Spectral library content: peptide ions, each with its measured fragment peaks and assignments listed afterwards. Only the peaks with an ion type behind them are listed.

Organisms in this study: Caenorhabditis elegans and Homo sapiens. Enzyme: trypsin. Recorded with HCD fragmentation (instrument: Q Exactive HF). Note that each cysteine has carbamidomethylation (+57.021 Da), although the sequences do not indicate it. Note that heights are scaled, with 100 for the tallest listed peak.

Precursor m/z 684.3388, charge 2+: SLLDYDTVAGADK
129.102 12 y1-H2O
130.086 8 y1-NH3
136.075 19 imm. Y
147.112 11 y1
173.128 100 a2
183.112 49 b2-H2O
201.123 75 b2
228.134 10 VAG internal
262.141 8 y2
333.173 3 y3
390.199 11 y4
461.237 11 y5
560.302 5 y6
661.347 9 y7
776.381 9 y8
939.440 7 y9
1054.463 13 y10
1167.552 11 y11
Confidence in the match: confident, 99%

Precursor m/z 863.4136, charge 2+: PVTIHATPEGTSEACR
169.133 16 a2
175.119 12 y1
197.128 23 b2
209.103 26 HA internal
251.150 12 IH internal
280.166 22 b3-H2O
298.174 62 b3
310.151 14 HAT internal
352.197 14 TIH internal
383.263 15 a4
393.250 14 b4-H2O
406.184 12 y3
411.258 17 b4
520.324 22 a5
548.315 24 b5
619.355 22 b6
649.280 9 y12-H2O^2+
658.285 14 y12^2+
702.391 13 b7-H2O
720.400 14 b7
780.324 21 y7
1006.420 100 y9
1089.466 9 y10-H2O
1107.472 55 y10
1178.512 73 y11
1315.563 51 y12
Confidence in the match: confident, 99%